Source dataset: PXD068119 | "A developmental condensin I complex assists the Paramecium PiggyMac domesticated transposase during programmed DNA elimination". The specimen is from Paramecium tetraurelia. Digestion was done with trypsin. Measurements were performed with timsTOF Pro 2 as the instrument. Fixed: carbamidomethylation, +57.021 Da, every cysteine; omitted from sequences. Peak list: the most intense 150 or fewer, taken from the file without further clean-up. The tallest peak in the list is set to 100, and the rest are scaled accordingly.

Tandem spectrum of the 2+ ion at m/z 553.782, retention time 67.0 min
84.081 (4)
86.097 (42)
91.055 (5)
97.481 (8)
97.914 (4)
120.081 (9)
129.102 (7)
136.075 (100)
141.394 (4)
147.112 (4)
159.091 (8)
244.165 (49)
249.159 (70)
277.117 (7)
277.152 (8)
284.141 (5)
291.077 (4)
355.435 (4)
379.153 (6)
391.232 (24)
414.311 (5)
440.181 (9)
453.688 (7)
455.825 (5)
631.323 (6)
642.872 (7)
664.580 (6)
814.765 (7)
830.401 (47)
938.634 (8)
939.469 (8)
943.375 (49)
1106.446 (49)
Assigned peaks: 84.081 -> imm K-NH3; 86.097 -> imm L/I; 120.081 -> imm F; 129.102 -> y1-H2O; 136.075 -> imm Y; 147.112 -> y1; 244.165 -> y2; 249.159 -> a2; 277.117 -> internal-EF; 277.152 -> b2; 391.232 -> y3; 440.181 -> internal-EFY; 830.401 -> y6
Assignment: YIEFYFPK
Estimated probability: 90%
Other possibilities: nothing close
PTMs: none; Share of listed intensity explained: 65%; Protein's organism: Paramecium tetraurelia; Stretches of unproven order: Y1-I2, E3-Y5